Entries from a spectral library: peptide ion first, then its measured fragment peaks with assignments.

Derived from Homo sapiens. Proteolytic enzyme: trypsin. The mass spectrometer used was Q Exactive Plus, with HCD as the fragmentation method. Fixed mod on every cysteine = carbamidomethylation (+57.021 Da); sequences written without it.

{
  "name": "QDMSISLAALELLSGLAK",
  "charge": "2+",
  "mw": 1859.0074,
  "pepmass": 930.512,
  "mz_values": [101.071, 104.053, 120.081, 129.102, 136.075, 147.113, 159.092, 175.119, 185.128, 201.069, 201.123, 216.097, 218.150, 219.079, 226.082, 227.066, 228.134, 228.177, 242.150, 244.092, 244.165, 289.085, 311.138, 311.171, 357.122, 358.106, 360.158, 375.132, 388.153, 388.255, 426.143, 426.198, 427.128, 444.154, 445.143, 462.166, 475.288, 487.323, 501.234, 540.213, 557.238, 558.228, 572.274, 588.374, 626.249, 627.242, 645.257, 680.398, 701.453, 830.502, 943.580, 976.567, 1014.627, 1029.605, 1085.661, 1087.645, 1141.541, 1161.641, 1198.738, 1262.619, 1285.779, 1361.715, 1398.830, 1399.855],
  "intensity_values": [22, 29, 33, 28, 15, 38, 22, 15, 15, 15, 22, 13, 20, 14, 22, 18, 14, 12, 18, 88, 27, 33, 16, 13, 21, 21, 39, 38, 98, 35, 31, 24, 41, 56, 38, 27, 71, 19, 46, 24, 21, 14, 23, 36, 13, 22, 21, 12, 31, 39, 40, 15, 54, 26, 82, 13, 12, 14, 36, 12, 100, 18, 12, 18],
  "annotation": ["a1", "immonium M", "", "y1-H2O", "", "y1", "", "", "int. LA", "int. MS-H2O", "y2-NH3", "a2", "y2", "int. MS", "b2-H2O", "b2-NH3", "", "", "int. GLA", "b2", "", "", "", "", "b3-H2O", "b3-NH3", "", "b3", "", "y4", "", "", "", "b4-H2O", "b4-NH3", "b4", "y5", "", "", "", "b5-H2O", "b5-NH3", "", "y6", "", "", "b6-NH3", "", "y7", "y8", "y9", "", "y10", "", "y11", "", "b11-H2O", "", "y12", "", "y13", "", "y14", ""]
}
Probability correct: 0.99

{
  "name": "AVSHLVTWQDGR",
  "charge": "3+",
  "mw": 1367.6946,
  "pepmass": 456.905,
  "mz_values": [101.071, 110.072, 112.087, 120.081, 129.065, 129.102, 130.065, 130.086, 132.081, 136.076, 143.118, 147.113, 157.133, 158.092, 159.092, 170.060, 171.113, 175.119, 180.101, 185.127, 185.165, 187.087, 187.144, 197.103, 199.180, 215.114, 215.138, 225.098, 227.175, 229.113, 232.140, 251.149, 258.145, 260.138, 260.196, 288.200, 306.155, 338.183, 347.168, 361.176, 368.903, 377.192, 395.203, 412.249, 437.251, 461.782, 475.225, 480.292, 508.287, 518.324, 520.288, 531.287, 538.297, 573.291, 579.359, 586.403, 607.354, 627.268, 661.309, 690.390, 708.404, 762.354, 861.402, 974.495],
  "intensity_values": [15, 50, 7, 39, 6, 43, 29, 18, 14, 22, 54, 23, 7, 15, 98, 15, 12, 41, 6, 6, 7, 16, 27, 9, 24, 7, 10, 40, 6, 6, 100, 8, 6, 11, 9, 7, 7, 25, 33, 6, 20, 5, 24, 6, 16, 16, 55, 16, 36, 6, 6, 8, 7, 6, 6, 6, 16, 6, 23, 13, 10, 21, 8, 10],
  "annotation": ["immonium Q", "immonium H", "immonium R-NH3", "", "", "", "", "", "", "", "a2", "", "", "y1-NH3", "immonium W", "", "b2", "y1", "", "", "", "", "", "int. SH-CO", "", "y2-NH3", "", "int. SH", "", "y4-H2O(2+)", "y2", "int. HL", "b3", "", "", "", "", "int. SHL", "y3", "", "", "b4-H2O", "b4", "", "int. VSHL", "", "y4", "a5", "b5", "", "", "", "", "", "a6", "", "b6", "", "y5", "b7-H2O", "b7", "y6", "", ""]
}
Probability correct: 0.99

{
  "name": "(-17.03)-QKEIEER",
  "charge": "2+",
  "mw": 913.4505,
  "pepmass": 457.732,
  "mz_values": [102.055, 110.072, 112.087, 115.087, 116.070, 129.066, 129.102, 130.086, 136.075, 139.087, 143.118, 147.113, 158.092, 171.113, 175.119, 195.113, 197.128, 205.097, 213.087, 215.139, 222.124, 223.108, 225.123, 240.134, 241.082, 243.134, 258.146, 259.093, 268.131, 269.125, 286.141, 287.134, 304.161, 323.172, 333.155, 341.182, 351.166, 353.218, 354.165, 355.163, 369.177, 380.156, 398.167, 402.214, 407.210, 415.193, 416.175, 432.257, 433.204, 436.256, 443.184, 448.726, 454.266, 480.210, 482.262, 518.285, 528.277, 546.288, 561.300, 611.306, 657.320, 675.330, 685.319, 813.406],
  "intensity_values": [9, 2, 5, 2, 3, 3, 100, 3, 2, 5, 2, 3, 7, 2, 39, 11, 7, 3, 2, 5, 24, 7, 3, 46, 3, 5, 2, 2, 3, 4, 7, 5, 56, 6, 5, 3, 27, 2, 2, 2, 32, 2, 6, 2, 3, 9, 4, 3, 57, 2, 2, 6, 9, 5, 5, 2, 2, 58, 4, 2, 22, 60, 3, 2],
  "annotation": ["immonium E", "", "immonium R-NH3", "", "", "", "", "", "", "", "", "", "y1-NH3", "", "y1", "", "", "", "", "int. EI-CO", "b2-H2O", "b2-NH3", "int. EI-H2O", "b2", "int. EE-H2O", "int. EI", "int. KE", "int. EE", "", "", "", "y2-NH3", "y2", "", "", "a3", "b3-H2O", "", "", "", "b3", "", "", "y6(2+)", "", "y3-H2O", "y3-NH3", "", "y3", "", "", "parent-H2O(2+)", "a4", "", "b4", "", "y4-H2O", "y4", "", "b5", "y5-H2O", "y5", "", ""]
}
Probability correct: 0.99